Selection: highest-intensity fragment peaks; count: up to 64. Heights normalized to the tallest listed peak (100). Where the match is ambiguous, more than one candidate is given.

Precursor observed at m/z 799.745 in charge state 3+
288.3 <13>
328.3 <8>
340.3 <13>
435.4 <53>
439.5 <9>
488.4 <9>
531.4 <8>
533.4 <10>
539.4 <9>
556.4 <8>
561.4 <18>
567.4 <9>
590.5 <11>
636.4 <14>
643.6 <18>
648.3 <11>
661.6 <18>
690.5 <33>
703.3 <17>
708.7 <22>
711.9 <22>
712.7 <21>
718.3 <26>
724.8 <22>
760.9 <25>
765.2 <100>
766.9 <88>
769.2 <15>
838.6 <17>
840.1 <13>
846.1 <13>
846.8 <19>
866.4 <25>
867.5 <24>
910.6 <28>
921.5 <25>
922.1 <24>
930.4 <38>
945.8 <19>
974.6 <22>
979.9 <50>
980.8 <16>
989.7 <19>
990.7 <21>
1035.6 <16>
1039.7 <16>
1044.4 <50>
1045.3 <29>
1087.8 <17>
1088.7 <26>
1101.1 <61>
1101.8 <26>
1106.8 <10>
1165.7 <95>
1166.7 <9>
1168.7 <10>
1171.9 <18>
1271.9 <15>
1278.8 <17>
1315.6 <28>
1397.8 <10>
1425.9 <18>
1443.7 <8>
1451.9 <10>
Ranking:
#1 VPLEVQ[+0.9840]EADEAKLQQTEAELR 60%
#2 VPLEVQEADEAKLQ[+0.9840]QTEAELR 5%
#3 something unlisted 35%
Precursor neutral mass: 2396.213 Da
Interpreted peaks for the first candidate: y(2) (288.3); y(4) (488.4); y(6) (718.3); y(8) (974.6); y(9) (1087.8); y(12)²⁺ (708.7); y(15)²⁺ (866.4); y(16)²⁺ (930.4); y(17)²⁺ (979.9); y(18)²⁺ (1044.4); y(19)²⁺ (1101.1); y(20)³⁺ (766.9); b(10)²⁺ (556.4)

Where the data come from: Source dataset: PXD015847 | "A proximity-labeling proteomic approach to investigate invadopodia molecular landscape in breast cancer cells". This sample is of Homo sapiens origin. Sample conditions: strain: MDA-MB-231; material: cells; extract: avidin pulldown of biotinylated proteins. Protein cleavage by trypsin. Spectrometer: LTQ Orbitrap Velos. Fragment masses are of low resolution, good to about 0.5 m/z.